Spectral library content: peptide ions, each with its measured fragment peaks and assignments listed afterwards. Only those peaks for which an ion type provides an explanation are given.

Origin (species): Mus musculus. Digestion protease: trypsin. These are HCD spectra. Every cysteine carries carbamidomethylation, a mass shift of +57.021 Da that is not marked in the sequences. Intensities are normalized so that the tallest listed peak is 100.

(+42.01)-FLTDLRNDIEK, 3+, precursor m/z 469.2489
[
162.091  100% (a1)
444.251  53% (y7²⁺)
552.289  49% (y9²⁺)
275.175  47% (a2)
120.081  34% (imm(F))
147.113  30% (y1)
130.086  23% (y1-NH3)
608.830  23% (y10²⁺)
129.102  21% (y1-H2O)
499.262  15% (internal DLRN)
258.145  14% (y2-H2O)
303.171  8% (b2)
389.240  8% (y3)
102.055  7% (imm(E))
501.766  6% (y8²⁺)
1017.491  5% (b8)
509.254  4% (b8²⁺)
215.139  3% (internal LT)
187.144  3% (internal LT-CO)
599.825  3% (y10-H2O²⁺)
543.284  2% (y9-H2O²⁺)
519.243  2% (b4)
386.210  2% (b3-H2O)
]
Match probability: 85%

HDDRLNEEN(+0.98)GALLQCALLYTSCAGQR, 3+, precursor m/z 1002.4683
[
942.409  100% (y8)
1055.493  74% (y9)
779.346  49% (y7)
919.407  48% (b16²⁺)
975.953  42% (b17²⁺)
1168.579  38% (y10)
1399.648  35% (y12)
626.762  34% (b11²⁺)
683.306  31% (b12²⁺)
803.877  28% (b14²⁺)
1239.607  27% (y11)
1032.494  26% (b18²⁺)
739.845  25% (b13²⁺)
678.303  22% (y6)
883.892  22% (b15²⁺)
1527.701  21% (y13)
1124.465  19% (b9)
1478.686  19% (b13)
1365.605  17% (b12)
1009.425  16% (b8)
591.260  11% (y5)
562.736  11% (b9²⁺)
1252.530  9% (b11)
1114.540  8% (b19²⁺+i)
880.404  7% (b7)
1606.751  6% (b14)
242.151  6% (internal LQ)
910.900  6% (b16-NH3²⁺)
1881.944  6% (y17)
1241.604  6% (y22²⁺)
1510.692  6% (y13-NH3)
360.199  6% (y3)
1640.808  5% (y14)
1450.697  5% (a13)
1114.037  5% (b19²⁺)
751.338  5% (b6)
674.301  5% (b12-H2O²⁺)
1348.596  4% (b12-NH3)
875.393  4% (b15-NH3²⁺)
345.162  4% (internal CAL)
1337.616  4% (a12)
431.239  4% (y4)
910.400  4% (b16-H2O²⁺)
996.799  4% (precursor-NH3³⁺)
755.364  4% (y13-H2O²⁺)
360.135  4% (internal QCA)
795.366  4% (b14-NH3²⁺)
]
Match probability: 99%

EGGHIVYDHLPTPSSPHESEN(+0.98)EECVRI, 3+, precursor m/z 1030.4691
[
1024.457  100% (precursor-H2O³⁺)
984.933  86% (y17²⁺)
885.884  69% (y15²⁺)
1121.538  59% (b10)
750.324  46% (y12²⁺)
494.234  41% (b5)
1298.585  40% (y22²⁺)
1136.489  39% (y9)
381.151  36% (b4)
1249.056  35% (y21²⁺)
593.305  35% (b6)
1499.637  34% (y12)
1968.870  31% (y17)
1008.455  29% (b9)
805.387  29% (y6)
1265.537  26% (y10)
1110.008  25% (y19²⁺)
1041.474  22% (y18²⁺)
1770.750  21% (y15)
1319.634  20% (b12)
920.410  20% (y7)
977.455  19% (b18²⁺)
1167.512  19% (y20²⁺)
871.392  19% (b8)
1103.520  18% (b10-H2O)
466.241  18% (a5)
1355.135  16% (y23²⁺)
756.371  14% (b7)
1402.594  13% (y11)
853.374  12% (b8-H2O)
990.437  12% (b9-H2O)
1049.451  12% (y8)
912.924  12% (b17²⁺)
1572.717  11% (b15-H2O)
1301.618  11% (b12-H2O)
968.437  10% (b18-H2O²⁺)
975.927  10% (y17-H2O²⁺)
1093.535  10% (a10)
793.839  10% (y13²⁺)
786.872  10% (b15-H2O²⁺)
504.728  10% (b9²⁺)
575.292  9% (b6-H2O)
1240.537  9% (y21-NH3²⁺)
701.795  9% (y11²⁺)
660.321  8% (b12²⁺)
353.156  8% (a4)
1085.492  8% (b20²⁺)
363.142  8% (b4-H2O)
1142.996  8% (b21²⁺)
561.276  7% (b10²⁺)
1586.646  7% (y13)
235.119  7% (internal PH)
904.418  7% (b17-H2O²⁺+i)
1290.063  7% (y22-NH3²⁺)
1673.693  6% (y14)
476.225  6% (b5-H2O)
1289.577  6% (y22-H2O²⁺)
547.293  6% (y4)
980.450  6% (a9)
1076.496  6% (b20-H2O²⁺)
651.308  5% (b12-H2O²⁺)
1198.523  5% (b22-H2O²⁺)
752.374  5% (b14²⁺)
903.919  5% (b17-H2O²⁺)
1346.622  5% (y23-NH3²⁺)
]
Match probability: 99%

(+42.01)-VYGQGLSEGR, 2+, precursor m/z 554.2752
[
803.399  100% (y8)
114.092  84% (a1)
277.154  74% (a2)
86.097  69% (imm(L/I))
136.076  55% (imm(Y))
618.320  51% (y6)
448.214  22% (y4)
232.140  18% (y2)
175.119  18% (y1)
966.460  17% (y9)
287.138  16% (b2-H2O)
305.150  14% (b2)
746.377  13% (y7)
84.045  13% (imm(E-H2O))
786.367  12% (y8-NH3)
101.071  11% (imm(Q))
561.302  9% (y5)
102.055  8% (imm(E))
362.172  8% (b3)
201.123  7% (internal LS)
143.118  6% (internal GL-CO)
171.112  5% (internal GL)
364.686  5% (y7-H2O²⁺)
361.183  5% (y3)
547.251  5% (b5)
258.145  4% (internal GLS)
158.092  4% (y1-NH3)
729.349  4% (b7-H2O)
545.273  4% (precursor-H2O²⁺)
183.112  3% (internal LS-H2O)
]
Match probability: 85%